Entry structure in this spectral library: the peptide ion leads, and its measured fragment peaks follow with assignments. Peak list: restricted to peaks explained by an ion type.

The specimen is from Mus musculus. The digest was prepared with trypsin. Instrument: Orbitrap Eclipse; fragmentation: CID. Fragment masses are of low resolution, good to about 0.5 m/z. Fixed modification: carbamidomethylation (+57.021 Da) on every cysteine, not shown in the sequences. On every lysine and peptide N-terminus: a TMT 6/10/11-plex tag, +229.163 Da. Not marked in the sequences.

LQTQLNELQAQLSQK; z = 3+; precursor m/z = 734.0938
376.3	14% (y1)
377.2	1% (y1 iso1)
416.9	2% (y5(2+))
504.4	16% (y2)
505.4	2% (y2 iso1)
529.0	13% (b7(2+))
585.5	12% (b8(2+))
591.3	34% (y3)
592.4	7% (y3 iso1)
640.5	9% (b9-H2O(2+))
649.5	8% (b9(2+))
676.0	3% (b10-H2O(2+))
685.0	41% (b10(2+))
700.4	3% (b4)
704.4	13% (y4)
749.1	9% (b11(2+))
805.6	100% (b12(2+))
813.4	3% (b5)
832.7	8% (y5)
848.9	10% (b13(2+))
903.6	7% (y6)
904.5	2% (y6 iso1)
913.1	3% (b14(2+))
927.5	2% (b6)
1031.6	3% (y7)
1056.6	7% (b7)
1057.7	2% (b7 iso1)
1169.7	6% (b8)
1170.8	2% (b8 iso1)
1297.8	5% (b9)
1298.8	2% (b9 iso1)
1368.9	4% (b10)
1369.9	1% (b10 iso1)
Posterior probability: 99%